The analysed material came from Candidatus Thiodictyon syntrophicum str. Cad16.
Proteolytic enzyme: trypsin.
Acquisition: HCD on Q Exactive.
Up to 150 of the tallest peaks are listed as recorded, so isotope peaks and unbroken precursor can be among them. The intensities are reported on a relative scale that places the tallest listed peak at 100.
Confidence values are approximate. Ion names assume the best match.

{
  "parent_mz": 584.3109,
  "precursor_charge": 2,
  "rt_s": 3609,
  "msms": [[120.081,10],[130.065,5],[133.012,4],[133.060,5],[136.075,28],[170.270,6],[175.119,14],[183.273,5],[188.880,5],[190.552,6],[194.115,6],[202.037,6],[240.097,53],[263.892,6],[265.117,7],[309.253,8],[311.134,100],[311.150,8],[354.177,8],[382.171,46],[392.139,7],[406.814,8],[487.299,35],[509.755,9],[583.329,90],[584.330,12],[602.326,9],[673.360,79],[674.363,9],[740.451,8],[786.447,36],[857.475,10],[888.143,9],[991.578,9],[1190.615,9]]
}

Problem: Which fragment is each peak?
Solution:
* 175.119 = y1
* 487.299 = y4
* 602.326 = y5
* 673.360 = y6
* 786.447 = y7
* 857.475 = y8
* 240.097 = b2
* 311.134 = b3
* 382.171 = b4
* 354.177 = a4
* 674.363 = y6 M+1

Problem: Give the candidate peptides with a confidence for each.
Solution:
1) [Gln->pyro-Glu]-QQAALADQLAR	secure, 99%

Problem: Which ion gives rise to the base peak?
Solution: mz=311.134; ion=b3; description=the first 3 residues (QQA), charge 1+

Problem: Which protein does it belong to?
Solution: NAD(P) transhydrogenase subunit alpha part 1 (THSYN_28145, A0A2K8UFU4), residues 238 to 248.

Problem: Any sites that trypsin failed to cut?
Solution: Missed cleavages: none.

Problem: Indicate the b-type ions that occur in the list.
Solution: b2, b3 and b4.